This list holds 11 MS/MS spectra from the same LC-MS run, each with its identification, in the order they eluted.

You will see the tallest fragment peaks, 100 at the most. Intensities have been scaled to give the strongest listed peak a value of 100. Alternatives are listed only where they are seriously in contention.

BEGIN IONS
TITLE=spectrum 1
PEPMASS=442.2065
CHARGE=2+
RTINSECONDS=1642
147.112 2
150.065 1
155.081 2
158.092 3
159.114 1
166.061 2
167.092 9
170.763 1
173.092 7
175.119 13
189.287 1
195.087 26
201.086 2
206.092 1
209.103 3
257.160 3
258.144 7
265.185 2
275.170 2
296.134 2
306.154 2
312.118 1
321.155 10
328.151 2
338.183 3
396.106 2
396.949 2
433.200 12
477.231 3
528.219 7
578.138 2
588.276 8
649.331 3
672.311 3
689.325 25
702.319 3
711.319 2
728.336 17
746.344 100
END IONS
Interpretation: HGTSYYR
Reliability: 99%
What each peak is: 746.344 = y6; 195.087 = b2; 689.325 = y5; 728.336 = y6-H2O; 175.119 = y1; 433.200 = p-H2O++; 321.155 = y2-NH3; 167.092 = a2; 588.276 = y4; 528.219 = b5-H2O; 158.092 = y1-NH3; 338.183 = y2; 296.134 = b3

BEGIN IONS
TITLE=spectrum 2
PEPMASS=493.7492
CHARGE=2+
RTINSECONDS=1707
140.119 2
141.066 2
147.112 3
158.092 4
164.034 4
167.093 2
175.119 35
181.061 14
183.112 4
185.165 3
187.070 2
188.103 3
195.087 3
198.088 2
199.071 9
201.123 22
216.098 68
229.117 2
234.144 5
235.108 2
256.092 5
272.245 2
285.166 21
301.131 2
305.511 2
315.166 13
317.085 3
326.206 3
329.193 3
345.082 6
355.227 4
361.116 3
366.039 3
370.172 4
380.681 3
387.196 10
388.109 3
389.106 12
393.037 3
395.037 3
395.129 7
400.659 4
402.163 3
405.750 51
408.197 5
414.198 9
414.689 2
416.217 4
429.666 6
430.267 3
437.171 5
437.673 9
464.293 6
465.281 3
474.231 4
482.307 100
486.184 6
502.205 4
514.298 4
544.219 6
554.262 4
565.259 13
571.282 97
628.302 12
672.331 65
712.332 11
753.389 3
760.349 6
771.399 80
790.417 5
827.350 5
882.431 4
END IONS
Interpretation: SQVTPSPDR
Reliability: 99%
What each peak is: 571.282 = y5; 771.399 = y7; 216.098 = b2; 672.331 = y6; 175.119 = y1; 201.123 = int(VT); 315.166 = b3; 387.196 = y3; 199.071 = b2-NH3; 370.172 = y3-NH3; 416.217 = b4; 474.231 = y4; 554.262 = y5-NH3; 158.092 = y1-NH3; 882.431 = y8-NH3; 183.112 = int(VT-H2O); 753.389 = y7-H2O; 188.103 = a2; 198.088 = b2-H2O

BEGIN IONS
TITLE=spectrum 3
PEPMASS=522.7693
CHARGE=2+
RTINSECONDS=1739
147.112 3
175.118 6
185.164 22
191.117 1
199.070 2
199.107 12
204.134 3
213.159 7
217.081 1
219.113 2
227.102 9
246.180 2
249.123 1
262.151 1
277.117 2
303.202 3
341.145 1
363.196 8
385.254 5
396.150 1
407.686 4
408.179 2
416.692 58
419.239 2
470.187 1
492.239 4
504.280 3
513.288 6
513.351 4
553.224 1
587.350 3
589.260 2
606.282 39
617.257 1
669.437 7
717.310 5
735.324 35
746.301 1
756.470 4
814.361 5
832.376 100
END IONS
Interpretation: IVPENETSR
Reliability: 99%
What each peak is: 832.376 = y7; 416.692 = y7++; 606.282 = y5; 735.324 = y6; 185.164 = a2; 199.107 = int(PE-CO); 227.102 = int(PE); 363.196 = y3; 213.159 = b2; 175.118 = y1; 717.310 = y6-H2O; 814.361 = y7-H2O; 492.239 = y4; 407.686 = y7-H2O++; 589.260 = y5-NH3; 408.179 = y7-NH3++; 470.187 = int(PENE); 262.151 = y2; 341.145 = int(PEN)

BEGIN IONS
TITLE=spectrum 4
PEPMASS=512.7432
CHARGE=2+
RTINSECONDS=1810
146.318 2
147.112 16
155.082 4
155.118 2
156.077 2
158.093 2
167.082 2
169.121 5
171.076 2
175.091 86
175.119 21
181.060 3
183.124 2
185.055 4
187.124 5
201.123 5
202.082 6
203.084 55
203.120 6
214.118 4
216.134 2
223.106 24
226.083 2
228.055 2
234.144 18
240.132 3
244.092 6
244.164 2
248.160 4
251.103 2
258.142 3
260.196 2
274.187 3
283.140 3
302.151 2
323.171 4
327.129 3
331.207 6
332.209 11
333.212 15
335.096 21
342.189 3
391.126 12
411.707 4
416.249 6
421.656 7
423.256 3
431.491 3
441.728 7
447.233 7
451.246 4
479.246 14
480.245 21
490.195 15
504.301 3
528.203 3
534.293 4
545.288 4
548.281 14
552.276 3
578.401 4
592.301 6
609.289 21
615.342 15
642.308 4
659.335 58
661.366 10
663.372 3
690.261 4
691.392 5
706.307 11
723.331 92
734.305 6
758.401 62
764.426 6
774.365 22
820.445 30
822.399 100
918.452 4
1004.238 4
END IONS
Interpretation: AMVNEM(+15.99)VSK
Reliability: 99%
What each peak is: 822.399 = y7; 723.331 = y6; 175.091 = a2; 758.401 = y7-CH4SO; 659.335 = y6-CH4SO; 203.084 = b2; 480.245 = y4; 609.289 = y5; 234.144 = y2; 147.112 = y1; 333.212 = y3; 490.195 = int(VNEM(+15.99)); 391.126 = int(NEM(+15.99)); 706.307 = y6-NH3; 244.092 = int(NE); 416.249 = y4-CH4SO; 545.288 = y5-CH4SO; 214.118 = int(VN); 411.707 = y7++; 302.151 = b3; 216.134 = y2-H2O; 226.083 = int(NE-H2O)

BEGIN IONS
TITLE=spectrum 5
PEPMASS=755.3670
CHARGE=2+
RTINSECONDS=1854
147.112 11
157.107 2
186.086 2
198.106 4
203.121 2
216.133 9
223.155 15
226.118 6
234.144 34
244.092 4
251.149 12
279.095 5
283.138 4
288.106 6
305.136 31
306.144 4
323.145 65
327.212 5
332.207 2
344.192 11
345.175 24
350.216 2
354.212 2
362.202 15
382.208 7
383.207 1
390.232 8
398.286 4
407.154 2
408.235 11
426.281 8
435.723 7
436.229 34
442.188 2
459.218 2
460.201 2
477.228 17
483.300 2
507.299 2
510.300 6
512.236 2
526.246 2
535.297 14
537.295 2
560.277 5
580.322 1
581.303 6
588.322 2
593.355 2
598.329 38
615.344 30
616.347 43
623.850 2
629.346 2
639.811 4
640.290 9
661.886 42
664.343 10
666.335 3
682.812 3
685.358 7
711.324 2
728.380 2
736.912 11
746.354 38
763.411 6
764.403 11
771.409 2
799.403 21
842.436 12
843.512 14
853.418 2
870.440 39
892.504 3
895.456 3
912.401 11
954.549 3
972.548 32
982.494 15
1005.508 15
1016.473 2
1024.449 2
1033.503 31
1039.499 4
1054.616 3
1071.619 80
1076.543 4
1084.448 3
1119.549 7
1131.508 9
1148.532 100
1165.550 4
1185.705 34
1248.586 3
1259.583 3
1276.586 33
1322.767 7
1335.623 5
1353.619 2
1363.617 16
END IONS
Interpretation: RGIVGDSNAYDQSK
Reliability: 99%
What each peak is: 1148.532 = b11; 870.440 = b9; 746.354 = p-H2O++; 598.329 = b6; 234.144 = y2; 1276.586 = b12; 1033.503 = b10; 345.175 = y3-NH3; 799.403 = b8; 477.228 = y4; 1363.617 = b13; 362.202 = y3; 1005.508 = a10; 912.401 = y8; 147.112 = y1; 344.192 = y3-H2O; 640.290 = y5; 216.133 = y2-H2O; 1131.508 = b11-NH3; 426.281 = b4; 435.723 = b9++; 685.358 = b7; 581.303 = b6-NH3; 1335.623 = y13-H2O; 327.212 = b3; 279.095 = int(YD); 398.286 = a4; 244.092 = int(DQ); 1248.586 = a12; 1084.448 = y10; 460.201 = y4-NH3; 483.300 = b5; 853.418 = b9-NH3; 771.409 = a8; 1016.473 = b10-NH3; 407.154 = int(YDQ); 1353.619 = y13; 711.324 = y6; 186.086 = int(NA); 459.218 = y4-H2O; 580.322 = b6-H2O

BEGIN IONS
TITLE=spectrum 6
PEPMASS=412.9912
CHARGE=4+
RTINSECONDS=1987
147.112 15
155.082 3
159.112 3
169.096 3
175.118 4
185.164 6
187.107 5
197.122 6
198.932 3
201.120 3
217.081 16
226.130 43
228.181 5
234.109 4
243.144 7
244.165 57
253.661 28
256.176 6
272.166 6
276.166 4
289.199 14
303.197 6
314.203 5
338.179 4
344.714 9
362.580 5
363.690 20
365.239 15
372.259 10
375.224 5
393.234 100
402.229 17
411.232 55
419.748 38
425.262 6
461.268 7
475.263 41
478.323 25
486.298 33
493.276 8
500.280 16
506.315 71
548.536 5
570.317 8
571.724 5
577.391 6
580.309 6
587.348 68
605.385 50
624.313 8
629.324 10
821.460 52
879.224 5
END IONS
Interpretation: RVHLVTDQLTNKPK
Reliability: 99%
What each peak is: 393.234 = b3; 506.315 = b4; 587.348 = y5; 244.165 = y2; 411.232 = b7++; 821.460 = b7; 605.385 = b5; 475.263 = b8++; 486.298 = y4; 253.661 = b4++; 478.323 = a4; 402.229 = b7-H2O++; 217.081 = int(TD); 365.239 = a3; 147.112 = y1; 372.259 = y3; 344.714 = b6-H2O++; 570.317 = y5-NH3; 243.144 = int(NK); 303.197 = b5++; 577.391 = a5; 197.122 = b3++; 256.176 = b2; 375.224 = b3-H2O; 228.181 = a2

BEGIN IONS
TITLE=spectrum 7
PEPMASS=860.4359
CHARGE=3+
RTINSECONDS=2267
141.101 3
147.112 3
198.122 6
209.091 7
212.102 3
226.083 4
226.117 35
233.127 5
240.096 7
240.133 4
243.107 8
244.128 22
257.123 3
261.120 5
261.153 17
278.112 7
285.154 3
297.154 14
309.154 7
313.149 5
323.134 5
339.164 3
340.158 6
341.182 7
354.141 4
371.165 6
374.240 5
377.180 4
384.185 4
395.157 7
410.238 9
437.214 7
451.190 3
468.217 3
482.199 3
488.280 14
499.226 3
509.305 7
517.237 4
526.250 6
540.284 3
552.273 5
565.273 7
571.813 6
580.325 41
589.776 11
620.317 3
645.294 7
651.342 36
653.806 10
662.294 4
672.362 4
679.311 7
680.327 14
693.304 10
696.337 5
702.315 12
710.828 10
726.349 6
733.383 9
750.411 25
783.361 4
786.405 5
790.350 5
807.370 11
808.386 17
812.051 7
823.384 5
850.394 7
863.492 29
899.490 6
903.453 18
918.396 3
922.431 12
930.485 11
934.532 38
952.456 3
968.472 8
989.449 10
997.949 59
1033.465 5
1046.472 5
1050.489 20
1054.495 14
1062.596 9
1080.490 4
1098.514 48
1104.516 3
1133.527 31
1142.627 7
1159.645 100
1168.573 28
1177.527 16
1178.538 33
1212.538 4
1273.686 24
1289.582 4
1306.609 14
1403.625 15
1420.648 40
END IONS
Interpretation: KDPPNQQNQQQNPQALVYNINK
Reliability: 99%
What each peak is: 1159.645 = y10; 580.325 = y10++; 1420.648 = b12; 934.532 = y8; 651.342 = y5; 226.117 = b2-H2O; 1178.538 = b10; 863.492 = y7; 1168.573 = y20++; 750.411 = y6; 1273.686 = y11; 244.128 = b2; 1050.489 = b9; 808.386 = b7; 261.153 = y2; 1403.625 = b12-NH3; 680.327 = b6; 488.280 = y4; 297.154 = int(PQA); 1306.609 = b11; 922.431 = b8; 702.315 = b12-NH3++; 589.776 = b10++; 710.828 = b12++; 653.806 = b11++; 1062.596 = y9; 733.383 = y6-NH3; 410.238 = int(PQAL); 243.107 = int(NQ); 565.273 = int(PPNQQ); 1142.627 = y10-NH3; 645.294 = b11-NH3++; 509.305 = int(PQALV); 679.311 = int(PPNQQN); 341.182 = b3; 309.154 = int(PPN); 278.112 = int(YN); 437.214 = int(PPNQ); 850.394 = b15-NH3++; 371.165 = int(NQQ); 340.158 = int(PNQ); 571.813 = y10-NH3++; 1033.465 = b9-NH3; 374.240 = y3; 823.384 = b14++; 552.273 = b5; 1289.582 = b11-NH3; 377.180 = int(VYN); 517.237 = b9-NH3++; 257.123 = int(QQ); 147.112 = y1; 499.226 = int(QQNQ); 468.217 = int(PNQQ); 212.102 = int(PN)

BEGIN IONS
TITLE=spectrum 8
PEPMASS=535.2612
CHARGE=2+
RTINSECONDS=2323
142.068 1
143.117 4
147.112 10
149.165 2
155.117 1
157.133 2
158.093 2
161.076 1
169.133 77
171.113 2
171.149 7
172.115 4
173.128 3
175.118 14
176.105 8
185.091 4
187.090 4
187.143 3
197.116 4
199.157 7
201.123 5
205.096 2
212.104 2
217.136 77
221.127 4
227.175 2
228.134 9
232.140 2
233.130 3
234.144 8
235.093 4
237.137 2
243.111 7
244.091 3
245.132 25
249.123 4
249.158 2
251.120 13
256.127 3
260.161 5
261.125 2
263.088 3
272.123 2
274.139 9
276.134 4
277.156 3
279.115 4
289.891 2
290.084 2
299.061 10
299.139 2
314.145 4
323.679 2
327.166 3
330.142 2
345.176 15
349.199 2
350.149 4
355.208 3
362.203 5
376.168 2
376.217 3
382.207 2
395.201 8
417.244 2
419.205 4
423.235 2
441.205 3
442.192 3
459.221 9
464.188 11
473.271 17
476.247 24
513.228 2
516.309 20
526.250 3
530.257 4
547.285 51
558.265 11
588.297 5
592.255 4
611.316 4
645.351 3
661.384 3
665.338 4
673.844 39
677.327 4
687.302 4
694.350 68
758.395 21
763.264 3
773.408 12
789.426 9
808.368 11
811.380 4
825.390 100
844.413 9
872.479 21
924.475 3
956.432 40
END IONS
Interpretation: IMMFANQSK
Reliability: 99%
What each peak is: 825.390 = y7; 217.136 = a2; 694.350 = y6; 547.285 = y5; 956.432 = y8; 245.132 = b2; 476.247 = y4; 345.176 = y3-NH3; 251.120 = int(MF-CO); 808.368 = y7-NH3; 147.112 = y1; 459.221 = y4-NH3; 234.144 = y2; 362.203 = y3; 235.093 = int(MM-CO); 314.145 = int(ANQ); 279.115 = int(MF); 677.327 = y6-NH3; 530.257 = y5-NH3; 263.088 = int(MM); 526.250 = p-H2O++; 330.142 = int(NQS); 376.168 = b3

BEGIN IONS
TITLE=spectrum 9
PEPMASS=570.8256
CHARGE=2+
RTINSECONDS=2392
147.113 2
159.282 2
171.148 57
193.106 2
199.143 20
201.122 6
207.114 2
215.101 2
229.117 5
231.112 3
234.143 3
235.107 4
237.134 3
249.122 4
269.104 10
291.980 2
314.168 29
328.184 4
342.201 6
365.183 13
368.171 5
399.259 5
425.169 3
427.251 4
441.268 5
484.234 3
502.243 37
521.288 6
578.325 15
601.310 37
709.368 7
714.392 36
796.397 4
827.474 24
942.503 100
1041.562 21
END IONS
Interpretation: VVDLIVHMSK
Reliability: 99%
What each peak is: 942.503 = y8; 171.148 = a2; 601.310 = y5; 502.243 = y4; 714.392 = y6; 314.168 = b3; 827.474 = y7; 1041.562 = y9; 199.143 = b2; 365.183 = y3; 269.104 = int(HM); 201.122 = int(DL-CO); 342.201 = int(DLI); 521.288 = y9++; 399.259 = a4; 368.171 = int(VHM); 441.268 = int(VDLI); 229.117 = int(DL); 427.251 = b4; 328.184 = int(VDL); 484.234 = y4-H2O; 237.134 = int(VH); 234.143 = y2; 215.101 = int(VD); 147.113 = y1

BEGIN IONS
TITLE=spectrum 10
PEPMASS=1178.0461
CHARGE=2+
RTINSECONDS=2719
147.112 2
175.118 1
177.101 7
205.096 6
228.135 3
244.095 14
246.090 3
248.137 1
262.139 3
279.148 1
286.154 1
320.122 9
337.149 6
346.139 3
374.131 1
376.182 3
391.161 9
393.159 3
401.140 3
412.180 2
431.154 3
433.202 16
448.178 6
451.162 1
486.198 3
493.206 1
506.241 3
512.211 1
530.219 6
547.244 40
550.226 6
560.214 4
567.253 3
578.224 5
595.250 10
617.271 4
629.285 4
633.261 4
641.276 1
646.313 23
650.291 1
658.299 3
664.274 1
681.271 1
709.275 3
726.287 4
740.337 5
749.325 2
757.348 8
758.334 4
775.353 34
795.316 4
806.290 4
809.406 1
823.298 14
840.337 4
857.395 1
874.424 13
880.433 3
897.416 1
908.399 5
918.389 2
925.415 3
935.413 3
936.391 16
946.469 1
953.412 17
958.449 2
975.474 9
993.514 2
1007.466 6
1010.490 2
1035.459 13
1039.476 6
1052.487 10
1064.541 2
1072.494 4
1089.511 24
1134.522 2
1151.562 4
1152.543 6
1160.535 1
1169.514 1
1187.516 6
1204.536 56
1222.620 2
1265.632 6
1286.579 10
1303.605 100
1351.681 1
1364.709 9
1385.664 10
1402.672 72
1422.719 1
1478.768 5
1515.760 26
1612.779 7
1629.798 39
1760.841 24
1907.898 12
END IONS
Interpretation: GFDQFMNLVVDNTVEVNGNDK
Reliability: 99%
What each peak is: 1303.605 = y12; 1402.672 = y13; 1204.536 = y11; 547.244 = y5; 1629.798 = y15; 775.353 = y7; 1515.760 = y14; 1760.841 = y16; 1089.511 = y10; 646.313 = y6; 953.412 = b8; 936.391 = b8-NH3; 433.202 = y4; 823.298 = b7-NH3; 1035.459 = b9-NH3; 874.424 = y8; 1907.898 = y17; 595.250 = b5; 1286.579 = y12-NH3; 1052.487 = b9; 975.474 = y9; 391.161 = int(FDQ); 320.122 = b3; 757.348 = y7-H2O; 177.101 = a2; 1612.779 = y15-NH3; 1187.516 = y11-NH3; 530.219 = y5-NH3; 205.096 = b2; 448.178 = b4; 578.224 = b5-NH3; 840.337 = b7; 629.285 = y6-NH3; 1151.562 = b10; 758.334 = y7-NH3; 1072.494 = y10-NH3; 726.287 = b6; 567.253 = a5; 506.241 = int(FMNL); 925.415 = a8; 376.182 = y3; 393.159 = int(FMN); 935.413 = b8-H2O; 262.139 = y2; 431.154 = b4-NH3; 228.135 = int(NL); 401.140 = int(NGND); 246.090 = int(MN); 147.112 = y1; 1134.522 = b10-NH3; 958.449 = y9-NH3; 857.395 = y8-NH3

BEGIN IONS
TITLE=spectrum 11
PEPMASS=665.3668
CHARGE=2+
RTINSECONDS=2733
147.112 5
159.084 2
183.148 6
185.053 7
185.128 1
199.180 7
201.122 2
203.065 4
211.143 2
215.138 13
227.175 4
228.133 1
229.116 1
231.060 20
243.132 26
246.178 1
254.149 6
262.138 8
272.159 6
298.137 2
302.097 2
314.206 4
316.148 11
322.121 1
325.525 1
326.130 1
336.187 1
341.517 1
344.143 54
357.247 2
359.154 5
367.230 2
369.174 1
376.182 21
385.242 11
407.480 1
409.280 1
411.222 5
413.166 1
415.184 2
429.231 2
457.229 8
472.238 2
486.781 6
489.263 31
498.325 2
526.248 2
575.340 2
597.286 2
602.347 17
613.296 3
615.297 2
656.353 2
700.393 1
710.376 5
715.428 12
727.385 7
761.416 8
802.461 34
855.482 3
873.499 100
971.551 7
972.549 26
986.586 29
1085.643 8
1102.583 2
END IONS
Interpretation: DDLIASLILNDK
Reliability: 99%
What each peak is: 873.499 = y8; 344.143 = b3; 802.461 = y7; 489.263 = y4; 986.586 = y9; 376.182 = y3; 231.060 = b2; 602.347 = y5; 715.428 = y6; 316.148 = a3; 385.242 = int(LIAS); 262.138 = y2; 457.229 = b4; 199.180 = int(LI-CO); 272.159 = int(IAS); 254.149 = int(IAS-H2O); 710.376 = b7-H2O; 359.154 = y3-NH3; 147.112 = y1; 203.065 = a2; 314.206 = int(SLI); 227.175 = int(LI); 855.482 = y8-H2O; 201.122 = int(SL); 472.238 = y4-NH3; 615.297 = b6; 597.286 = b6-H2O; 656.353 = p-H2O++; 429.231 = a4; 229.116 = int(DL); 185.128 = int(IA); 326.130 = b3-H2O; 228.133 = int(LN)

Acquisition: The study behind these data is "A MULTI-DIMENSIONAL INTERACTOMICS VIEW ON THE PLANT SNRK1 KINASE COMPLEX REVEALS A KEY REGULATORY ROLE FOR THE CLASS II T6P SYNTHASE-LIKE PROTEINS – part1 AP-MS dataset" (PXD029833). Organism: Arabidopsis thaliana. Protease for the digest: trypsin.